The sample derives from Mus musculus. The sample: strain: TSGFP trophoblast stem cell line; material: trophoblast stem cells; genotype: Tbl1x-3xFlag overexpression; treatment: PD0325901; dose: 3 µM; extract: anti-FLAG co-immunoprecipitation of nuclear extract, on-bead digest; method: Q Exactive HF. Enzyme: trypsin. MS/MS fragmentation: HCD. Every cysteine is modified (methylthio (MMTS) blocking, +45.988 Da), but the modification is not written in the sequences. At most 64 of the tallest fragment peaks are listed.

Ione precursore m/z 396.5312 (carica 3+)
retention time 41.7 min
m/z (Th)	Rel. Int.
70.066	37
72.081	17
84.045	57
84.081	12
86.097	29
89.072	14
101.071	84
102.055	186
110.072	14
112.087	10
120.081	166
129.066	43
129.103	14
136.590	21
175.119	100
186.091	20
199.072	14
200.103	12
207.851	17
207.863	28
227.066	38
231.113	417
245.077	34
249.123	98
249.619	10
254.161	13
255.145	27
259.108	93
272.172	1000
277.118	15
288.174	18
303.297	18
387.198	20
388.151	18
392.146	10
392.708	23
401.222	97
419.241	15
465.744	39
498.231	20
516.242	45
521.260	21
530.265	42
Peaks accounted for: 175.12 is y1, 419.24 is y3, 288.17 is y4²⁺, 401.22 is y6²⁺, 465.74 is y7²⁺, 530.27 is y8²⁺, 129.07 is b2, 392.71 is y6-NH3²⁺, 521.26 is y8-H2O²⁺, 498.23 is b9-H2O²⁺, 101.07 is a2, 70.07 is imm(P), 84.05 is imm(E-H2O), 102.06 is imm(E), 112.09 is imm(R-NH3), 120.08 is imm(F)
First choice: GAEEPERPFR - very high
Formula: C51H78N16O17 | Monoisotopic mass: 1186.5731 Da | Precursor error: -1.1 ppm | Matched intensity: 32% | Bond coverage: 6 of 9 | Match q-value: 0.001 | Organism: Mus musculus | Observed mass: 1186.572 Da